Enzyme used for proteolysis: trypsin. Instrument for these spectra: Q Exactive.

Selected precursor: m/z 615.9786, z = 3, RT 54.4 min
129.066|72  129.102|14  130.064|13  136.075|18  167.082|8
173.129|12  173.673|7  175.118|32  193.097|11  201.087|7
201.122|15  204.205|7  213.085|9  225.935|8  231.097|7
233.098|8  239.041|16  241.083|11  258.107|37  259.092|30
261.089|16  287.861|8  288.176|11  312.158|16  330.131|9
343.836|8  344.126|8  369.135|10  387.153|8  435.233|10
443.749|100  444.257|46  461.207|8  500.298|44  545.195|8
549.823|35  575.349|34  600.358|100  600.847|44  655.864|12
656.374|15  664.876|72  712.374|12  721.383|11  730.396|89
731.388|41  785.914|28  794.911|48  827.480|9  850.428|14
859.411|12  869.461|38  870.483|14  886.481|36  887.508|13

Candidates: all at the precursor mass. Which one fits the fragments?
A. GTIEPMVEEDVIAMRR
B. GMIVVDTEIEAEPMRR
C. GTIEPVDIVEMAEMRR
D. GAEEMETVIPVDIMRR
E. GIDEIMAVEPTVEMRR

Answer: D
b and y ions matched in the spectrum: 1 for A, 2 for B, 1 for C, 14 for D and 1 for E.

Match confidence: almost certain, 99%
Peak labels: 175.118 = y1, 575.349 = y4, 288.176 = y4++, 886.481 = y7, 443.749 = y7++, 500.298 = y8++, 549.823 = y9++, 600.358 = y10++, 664.876 = y11++, 730.396 = y12++, 794.911 = y13++, 129.066 = b2, 258.107 = b3, 387.153 = b4, 869.461 = y7-NH3, 435.233 = y7-NH3++, 655.864 = y11-H2O++, 721.383 = y12-H2O++, 785.914 = y13-H2O++, 850.428 = y14-H2O++, 369.135 = b4-H2O, 173.129 = internal TV-CO, 201.087 = internal AE, 201.122 = internal TV, 231.097 = internal ET, 241.083 = internal EE-H2O, 259.092 = internal EE, 261.089 = internal EM, 312.158 = internal PVD, 330.131 = internal AEE, 461.207 = internal METV